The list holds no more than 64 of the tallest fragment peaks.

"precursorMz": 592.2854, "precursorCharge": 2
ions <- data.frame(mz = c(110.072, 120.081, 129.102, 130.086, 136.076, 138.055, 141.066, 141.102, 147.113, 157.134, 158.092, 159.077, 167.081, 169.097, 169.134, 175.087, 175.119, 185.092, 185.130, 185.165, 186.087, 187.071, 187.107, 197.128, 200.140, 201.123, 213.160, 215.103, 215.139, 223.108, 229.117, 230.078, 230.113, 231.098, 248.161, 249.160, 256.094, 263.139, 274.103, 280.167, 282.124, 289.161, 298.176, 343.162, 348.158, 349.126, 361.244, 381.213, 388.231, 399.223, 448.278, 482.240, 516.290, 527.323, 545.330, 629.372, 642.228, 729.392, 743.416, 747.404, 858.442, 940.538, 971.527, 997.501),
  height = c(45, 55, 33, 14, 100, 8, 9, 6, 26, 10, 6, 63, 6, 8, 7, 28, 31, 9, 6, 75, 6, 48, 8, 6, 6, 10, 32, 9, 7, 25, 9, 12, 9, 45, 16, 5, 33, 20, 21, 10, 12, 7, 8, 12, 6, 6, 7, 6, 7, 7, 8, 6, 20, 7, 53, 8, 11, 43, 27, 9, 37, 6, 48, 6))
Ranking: {"DASYW[+15.9949]PSLTK": "90%"}
Chemical formula: C54H78N12O18
Calculated mass: 1182.5557 Da
Precursor error: +0.5 ppm
Explained intensity: 41%
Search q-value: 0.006
Source protein: SFRICE_021755 (LOC118269919, A0A2H1WE07)
Protein positions: 87-96
Species: Spodoptera frugiperda
Observed mass: 1182.556 Da
Residues the ladder does not order: D1-A2
Identified fragments:
m/z 147.11: y1
m/z 248.16: y2
m/z 361.24: y3
m/z 448.28: y4
m/z 545.33: y5
m/z 747.40: y6
m/z 997.50: y8
m/z 187.07: b2
m/z 274.10: b3
m/z 129.10: y1-H2O
m/z 130.09: y1-NH3
m/z 527.32: y5-H2O
m/z 729.39: y6-H2O
m/z 256.09: b3-H2O
m/z 159.08: a2
m/z 280.17: internal PSL-H2O
m/z 298.18: internal PSL
m/z 399.22: internal PSLT
m/z 136.08: Imm-Y

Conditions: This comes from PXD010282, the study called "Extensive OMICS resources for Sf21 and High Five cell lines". Species listed for the study: Spodoptera frugiperda and Trichoplusia ni. Sample conditions: strain: Sf21; material: cells; extract: tryptic peptides, high pH reversed-phase prefractionated; method: MaxQuant Andromeda peak list, HCD FTMS. The sample was digested using trypsin. Fragment m/z values are singly charged equivalents where a charge could be assigned, and as recorded otherwise.